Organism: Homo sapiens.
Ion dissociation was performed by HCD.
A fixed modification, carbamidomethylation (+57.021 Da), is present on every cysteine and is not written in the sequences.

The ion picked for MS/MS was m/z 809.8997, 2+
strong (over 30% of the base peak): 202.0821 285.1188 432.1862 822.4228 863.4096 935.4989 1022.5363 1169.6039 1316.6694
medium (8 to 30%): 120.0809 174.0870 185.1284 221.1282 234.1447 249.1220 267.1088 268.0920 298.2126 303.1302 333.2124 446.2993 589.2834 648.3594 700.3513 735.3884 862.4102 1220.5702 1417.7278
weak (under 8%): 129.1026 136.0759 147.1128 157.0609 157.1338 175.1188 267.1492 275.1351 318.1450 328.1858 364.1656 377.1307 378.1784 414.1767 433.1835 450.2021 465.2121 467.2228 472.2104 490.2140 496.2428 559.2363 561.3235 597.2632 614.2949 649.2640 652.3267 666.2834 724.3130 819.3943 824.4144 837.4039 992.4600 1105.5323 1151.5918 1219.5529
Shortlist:
1) NSTFFSISSSDLVSK | 0.99
Precursor mass error: -2.3 ppm
Share of listed intensity explained: 74%
Cleavages seen: 13 of 14
Protein match: Vacuolar protein sorting-associated protein 4B (VPS4B, O75351)
Position in protein: 193-207
Species: Homo sapiens
Measured neutral mass: 1617.785 Da
Annotated peaks: y10 (1022.5363); y8 (822.4228); y11 (1169.6039); b3-H2O (285.1188); y12 (1316.6694); b2 (202.0821); y9 (935.4989); b4-H2O (432.1862); y7 (735.3884); y2 (234.1447); imm. F (120.0809); y4 (446.2993); b3 (303.1302); a2 (174.0870); y13 (1417.7278); y3 (333.2124); internal-TF (249.1220); internal-TF-CO (221.1282); y6 (648.3594); y13-H2O++ (700.3513); y1-H2O (129.1026); y1 (147.1128); internal-DLV (328.1858); y5 (561.3235); b4 (450.2021); b6-H2O (666.2834); b5 (597.2632); y11-H2O (1151.5918); a3 (275.1351); internal-SSSD (377.1307)